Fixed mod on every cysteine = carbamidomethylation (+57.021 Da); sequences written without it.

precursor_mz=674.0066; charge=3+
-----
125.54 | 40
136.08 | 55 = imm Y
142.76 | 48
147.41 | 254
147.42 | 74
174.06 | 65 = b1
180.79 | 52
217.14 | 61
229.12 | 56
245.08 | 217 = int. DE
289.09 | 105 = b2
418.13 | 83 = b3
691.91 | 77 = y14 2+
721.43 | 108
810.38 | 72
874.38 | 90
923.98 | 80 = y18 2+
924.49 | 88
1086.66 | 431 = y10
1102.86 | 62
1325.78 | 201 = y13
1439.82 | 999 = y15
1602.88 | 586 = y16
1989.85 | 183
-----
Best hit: [+42.0106]-MDEYGGPAAPPRPPKPAAR [90%]
Chemical formula: C89H138N26O26S | Bonds covered: 7 of 18 | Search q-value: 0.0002 | Stretches of unproven order: P7-A9, P10-R19

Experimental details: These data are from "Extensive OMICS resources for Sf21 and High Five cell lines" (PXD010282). The study covers Spodoptera frugiperda and Trichoplusia ni. Recorded for this sample: strain: High Five; material: cells; extract: tryptic peptides, high pH reversed-phase prefractionated; method: MaxQuant Andromeda peak list, HCD FTMS. Protein digestion was performed with trypsin. Fragments with a clear isotope pattern were recalculated as singly charged ions.